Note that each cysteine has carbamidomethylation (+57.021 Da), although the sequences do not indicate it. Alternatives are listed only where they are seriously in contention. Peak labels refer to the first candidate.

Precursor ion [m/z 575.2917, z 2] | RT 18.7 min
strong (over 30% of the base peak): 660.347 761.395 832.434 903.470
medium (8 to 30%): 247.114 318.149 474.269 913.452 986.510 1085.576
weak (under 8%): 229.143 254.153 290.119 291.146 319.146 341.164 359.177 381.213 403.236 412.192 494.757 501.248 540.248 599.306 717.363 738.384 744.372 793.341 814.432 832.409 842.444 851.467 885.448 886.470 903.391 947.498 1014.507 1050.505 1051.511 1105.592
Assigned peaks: 474.269: y4, 660.347: y5, 761.395: y6, 832.434: y7, 903.470: y8, 1050.505: y9, 247.114: b2, 318.149: b3, 744.372: y6-NH3, 986.510: y9-CH4SO, 254.153: b3-CH4SO, 290.119: internal-M[Oxidation]AA, 1051.511: y9 isotope
Plausible peptides: {"VM[Oxidation]AATWALDR": 0.99}
Formula: C50H80N14O15S
Monoisotopic mass: 1148.5648 Da
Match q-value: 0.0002
Neutral mass: 1148.569 Da
Order not fixed by the main ion series: A7-R10

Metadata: Protease for the digest: trypsin. Measured on timsTOF Pro.